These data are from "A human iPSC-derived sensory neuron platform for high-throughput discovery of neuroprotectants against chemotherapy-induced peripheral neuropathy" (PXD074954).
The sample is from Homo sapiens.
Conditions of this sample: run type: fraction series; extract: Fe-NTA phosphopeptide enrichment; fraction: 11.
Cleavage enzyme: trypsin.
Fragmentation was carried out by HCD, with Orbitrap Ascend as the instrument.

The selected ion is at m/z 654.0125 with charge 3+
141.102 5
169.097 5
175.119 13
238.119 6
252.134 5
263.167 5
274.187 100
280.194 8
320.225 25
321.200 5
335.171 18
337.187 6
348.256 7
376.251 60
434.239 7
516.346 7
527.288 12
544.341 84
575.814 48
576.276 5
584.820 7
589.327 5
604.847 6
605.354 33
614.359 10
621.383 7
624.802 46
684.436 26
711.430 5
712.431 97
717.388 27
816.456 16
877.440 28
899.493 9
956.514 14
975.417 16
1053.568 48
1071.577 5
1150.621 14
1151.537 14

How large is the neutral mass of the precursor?
1959.016 Da. Working: subtract the proton mass 1.00728 from the m/z, then multiply by 3.

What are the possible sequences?
1. [TMTpro]-APAPAPPGT[Phospho]VTQVDVR	very strong

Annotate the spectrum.
m/z 175.119: y1
m/z 274.187: y2
m/z 717.388: y6
m/z 816.456: y7
m/z 1151.537: y10
m/z 576.276: y10²⁺
m/z 624.802: y11²⁺
m/z 376.251: b1
m/z 544.341: b3
m/z 712.431: b5
m/z 899.493: y8-H3PO4
m/z 956.514: y9-H3PO4
m/z 1053.568: y10-H3PO4
m/z 527.288: y10-H3PO4²⁺
m/z 1150.621: y11-H3PO4
m/z 575.814: y11-H3PO4²⁺
m/z 348.256: a1
m/z 516.346: a3
m/z 684.436: a5
m/z 141.102: internal PA-CO
m/z 169.097: internal PA
m/z 252.134: internal PPG
m/z 337.187: internal PAPA
m/z 434.239: internal PAPAP

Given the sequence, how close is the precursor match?
Theory gives m/z 654.0123; the error is then +0.3 ppm.

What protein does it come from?
Epidermal growth factor receptor kinase substrate 8 (EPS8, Q12929), residues 215 to 230.

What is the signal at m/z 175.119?
m/z 175.119 is labelled y1, which refers to the last residue (R), charge 1+.